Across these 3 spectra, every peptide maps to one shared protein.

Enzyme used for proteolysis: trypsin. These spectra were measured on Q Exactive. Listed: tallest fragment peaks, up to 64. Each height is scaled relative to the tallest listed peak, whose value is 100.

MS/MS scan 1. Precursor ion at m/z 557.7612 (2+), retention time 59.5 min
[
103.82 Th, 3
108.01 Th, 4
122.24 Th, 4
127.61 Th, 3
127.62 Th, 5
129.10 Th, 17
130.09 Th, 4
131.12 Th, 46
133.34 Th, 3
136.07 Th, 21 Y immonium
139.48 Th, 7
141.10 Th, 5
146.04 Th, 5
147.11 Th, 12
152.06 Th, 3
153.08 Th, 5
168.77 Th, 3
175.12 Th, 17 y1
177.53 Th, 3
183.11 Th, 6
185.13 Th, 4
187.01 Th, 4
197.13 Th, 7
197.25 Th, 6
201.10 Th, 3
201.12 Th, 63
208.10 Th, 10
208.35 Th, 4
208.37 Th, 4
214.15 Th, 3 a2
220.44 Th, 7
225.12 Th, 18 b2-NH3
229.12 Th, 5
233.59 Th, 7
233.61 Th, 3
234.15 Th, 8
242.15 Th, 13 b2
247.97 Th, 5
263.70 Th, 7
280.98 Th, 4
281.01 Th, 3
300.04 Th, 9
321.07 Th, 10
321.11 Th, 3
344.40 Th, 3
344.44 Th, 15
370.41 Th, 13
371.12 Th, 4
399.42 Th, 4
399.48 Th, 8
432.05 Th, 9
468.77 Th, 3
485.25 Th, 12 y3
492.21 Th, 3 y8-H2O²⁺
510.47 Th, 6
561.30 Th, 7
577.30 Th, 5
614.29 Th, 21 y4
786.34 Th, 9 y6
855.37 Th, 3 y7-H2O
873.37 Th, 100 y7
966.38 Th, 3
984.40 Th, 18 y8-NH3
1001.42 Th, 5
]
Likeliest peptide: LQSGDEYFR (confidence 0.99)

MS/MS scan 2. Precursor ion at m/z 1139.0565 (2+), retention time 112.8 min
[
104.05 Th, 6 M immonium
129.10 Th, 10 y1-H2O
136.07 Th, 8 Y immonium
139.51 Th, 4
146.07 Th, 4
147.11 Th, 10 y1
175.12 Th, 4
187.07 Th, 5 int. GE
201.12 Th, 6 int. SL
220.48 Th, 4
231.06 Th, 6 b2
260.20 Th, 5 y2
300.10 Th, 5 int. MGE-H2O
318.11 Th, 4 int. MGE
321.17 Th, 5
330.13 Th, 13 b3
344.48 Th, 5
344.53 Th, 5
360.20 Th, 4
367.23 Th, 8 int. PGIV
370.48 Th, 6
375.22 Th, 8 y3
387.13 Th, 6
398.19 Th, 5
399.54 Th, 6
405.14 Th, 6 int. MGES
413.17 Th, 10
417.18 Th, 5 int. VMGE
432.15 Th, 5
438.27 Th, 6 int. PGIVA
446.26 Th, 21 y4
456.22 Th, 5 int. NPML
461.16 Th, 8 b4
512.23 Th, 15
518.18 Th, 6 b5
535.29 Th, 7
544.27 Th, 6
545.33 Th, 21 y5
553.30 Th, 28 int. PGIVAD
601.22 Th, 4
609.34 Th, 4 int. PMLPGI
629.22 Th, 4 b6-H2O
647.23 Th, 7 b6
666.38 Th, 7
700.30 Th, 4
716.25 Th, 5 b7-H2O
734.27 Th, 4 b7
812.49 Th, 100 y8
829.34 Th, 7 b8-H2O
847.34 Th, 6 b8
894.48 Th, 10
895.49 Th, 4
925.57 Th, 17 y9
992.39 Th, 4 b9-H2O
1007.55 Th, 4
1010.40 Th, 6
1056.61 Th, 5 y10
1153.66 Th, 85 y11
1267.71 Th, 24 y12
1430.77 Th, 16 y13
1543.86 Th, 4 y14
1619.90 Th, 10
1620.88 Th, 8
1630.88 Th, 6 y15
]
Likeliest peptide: DDVMGESLYNPMLPGIVADLK (confidence 0.99)

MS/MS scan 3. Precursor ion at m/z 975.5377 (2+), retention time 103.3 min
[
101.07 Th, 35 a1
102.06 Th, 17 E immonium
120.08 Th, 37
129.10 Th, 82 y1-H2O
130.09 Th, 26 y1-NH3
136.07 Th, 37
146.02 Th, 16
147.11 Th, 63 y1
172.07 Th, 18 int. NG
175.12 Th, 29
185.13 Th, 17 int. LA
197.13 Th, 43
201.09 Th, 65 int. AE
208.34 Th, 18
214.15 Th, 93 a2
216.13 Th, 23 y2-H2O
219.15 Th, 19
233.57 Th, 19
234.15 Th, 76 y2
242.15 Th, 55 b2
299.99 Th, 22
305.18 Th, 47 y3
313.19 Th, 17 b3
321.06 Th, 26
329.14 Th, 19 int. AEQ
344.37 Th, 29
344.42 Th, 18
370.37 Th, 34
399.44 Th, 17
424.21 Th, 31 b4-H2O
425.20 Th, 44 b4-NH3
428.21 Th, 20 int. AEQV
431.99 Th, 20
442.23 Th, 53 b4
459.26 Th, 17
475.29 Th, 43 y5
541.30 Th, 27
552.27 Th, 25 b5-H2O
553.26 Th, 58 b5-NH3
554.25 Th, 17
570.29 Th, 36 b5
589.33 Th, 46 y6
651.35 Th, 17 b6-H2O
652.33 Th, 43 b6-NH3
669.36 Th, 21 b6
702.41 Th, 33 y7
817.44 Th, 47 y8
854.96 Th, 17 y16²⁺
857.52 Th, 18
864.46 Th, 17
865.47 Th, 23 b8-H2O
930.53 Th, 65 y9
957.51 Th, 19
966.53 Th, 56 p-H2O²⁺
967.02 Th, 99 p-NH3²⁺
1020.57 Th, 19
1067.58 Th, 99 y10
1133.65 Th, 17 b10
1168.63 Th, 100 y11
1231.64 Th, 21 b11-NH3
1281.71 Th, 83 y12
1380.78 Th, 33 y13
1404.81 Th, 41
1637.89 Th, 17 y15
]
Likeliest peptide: QLAEQVLTHLDLNGIASK (confidence 0.99)

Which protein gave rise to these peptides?
Arginine--tRNA ligase (argS, Q8XCH2, Escherichia coli).

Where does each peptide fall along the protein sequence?
QLAEQVLTHLDLNGIASK (57-74), LQSGDEYFR (217-225), DDVMGESLYNPMLPGIVADLK (253-273).

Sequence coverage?
They cover 8% of the protein, 48 of its 577 residues.